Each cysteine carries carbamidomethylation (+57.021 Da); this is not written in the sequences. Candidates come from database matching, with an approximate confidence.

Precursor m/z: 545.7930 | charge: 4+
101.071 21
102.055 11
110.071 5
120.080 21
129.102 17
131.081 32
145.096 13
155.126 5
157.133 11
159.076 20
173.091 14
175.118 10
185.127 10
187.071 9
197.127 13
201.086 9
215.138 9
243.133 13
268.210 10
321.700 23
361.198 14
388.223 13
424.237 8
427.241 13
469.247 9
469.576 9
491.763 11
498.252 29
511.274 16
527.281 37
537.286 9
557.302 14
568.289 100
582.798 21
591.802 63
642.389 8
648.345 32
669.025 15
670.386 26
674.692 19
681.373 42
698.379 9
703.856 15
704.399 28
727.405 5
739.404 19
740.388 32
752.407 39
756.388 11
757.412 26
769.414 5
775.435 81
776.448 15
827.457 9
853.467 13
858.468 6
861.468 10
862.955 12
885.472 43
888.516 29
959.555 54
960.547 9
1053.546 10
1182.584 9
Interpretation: SALRELSQIEAELNKHWR - secure
PTMs: none
Monoisotopic mass: 2179.1498 Da
Error: -3.2 ppm
Intensity explained: 49%
Backbone bonds with an ion: 14 of 17
Protein: Nucleoporin NUP188 (NUP188, Q5SRE5)
Protein positions: 24-41
Taxon: Homo sapiens
Observed mass: 2179.143 Da
Order not shown by the fragments: L3-E5, N14-K15
Labelled peaks: 101.071 is immonium Q; 102.055 is immonium E; 110.071 is immonium H; 131.081 is a2; 157.133 is int(AL-CO); 159.076 is b2; 173.091 is int(EA-CO); 175.118 is y1; 185.127 is int(AL); 201.086 is int(EA); 215.138 is int(EL-CO); 243.133 is int(EL); 361.198 is y2; 427.241 is y6²⁺; 491.763 is y7²⁺; 498.252 is y3; 527.281 is y8²⁺; 557.302 is b5; 582.798 is y9-H2O²⁺; 591.802 is y9²⁺; 642.389 is a6; 648.345 is y10²⁺; 670.386 is b6; 674.692 is y16³⁺; 698.379 is y17³⁺; 703.856 is y11-NH3²⁺; 739.404 is b7-H2O; 740.388 is y5; 757.412 is b7; 853.467 is y6; 885.472 is b8; 1053.546 is y8; 1182.584 is y9

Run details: The analysed material came from Homo sapiens. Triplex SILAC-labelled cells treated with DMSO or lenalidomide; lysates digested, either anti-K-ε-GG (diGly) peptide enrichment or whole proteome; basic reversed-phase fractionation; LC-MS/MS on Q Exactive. Sample details: extract: whole proteome; method: triplex SILAC (light/medium/heavy), basic reversed-phase fractionation, Q Exactive; silac mix: light lenalidomide 1 uM, medium lenalidomide 10 uM, heavy DMSO; fraction: 20. Digestion protease: trypsin. Fragmentation technique: HCD.